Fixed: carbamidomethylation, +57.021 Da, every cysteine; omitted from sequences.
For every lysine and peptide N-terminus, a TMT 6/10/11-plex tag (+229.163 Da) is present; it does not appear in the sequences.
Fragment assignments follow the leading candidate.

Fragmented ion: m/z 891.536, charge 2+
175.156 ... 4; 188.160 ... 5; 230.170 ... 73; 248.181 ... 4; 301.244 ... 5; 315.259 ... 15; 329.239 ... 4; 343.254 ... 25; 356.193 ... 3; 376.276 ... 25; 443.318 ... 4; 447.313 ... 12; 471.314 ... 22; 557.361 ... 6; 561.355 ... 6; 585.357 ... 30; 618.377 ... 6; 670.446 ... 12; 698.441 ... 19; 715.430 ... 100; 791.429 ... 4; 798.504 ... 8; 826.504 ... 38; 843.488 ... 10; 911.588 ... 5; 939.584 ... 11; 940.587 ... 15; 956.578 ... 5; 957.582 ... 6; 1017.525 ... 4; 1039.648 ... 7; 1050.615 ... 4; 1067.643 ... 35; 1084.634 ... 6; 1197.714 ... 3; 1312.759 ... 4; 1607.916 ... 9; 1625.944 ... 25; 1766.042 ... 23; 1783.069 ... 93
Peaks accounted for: 230.170 tag ion, 315.259 a1, 343.254 b1, 356.193 int(QNL), 376.276 y1, 443.318 a2, 447.313 y2, 471.314 b2, 557.361 a3, 561.355 y3, 585.357 b3, 618.377 y4, 670.446 a4, 698.441 b4, 715.430 y5, 798.504 a5, 826.504 b5, 843.488 y6, 911.588 a6, 939.584 b6, 956.578 y7, 1039.648 a7, 1050.615 b7-NH3, 1067.643 b7, 1084.634 y8, 1197.714 y9
Top hit: LQNLQLQPGNAK (confidence 99%)
Explained intensity: 70%
Species: Homo sapiens

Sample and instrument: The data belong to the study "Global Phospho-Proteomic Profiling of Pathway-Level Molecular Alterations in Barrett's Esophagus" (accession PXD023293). organism=Homo sapiens. The sample: material: esophageal biopsy; multiplexed: Barrett's esophagus, paired adjacent normal and non-Barrett's control biopsies. Digestion protease: trypsin. Note that the instrument was Q Exactive HF-X. Fragment m/z values are singly charged equivalents where a charge could be assigned, and as recorded otherwise.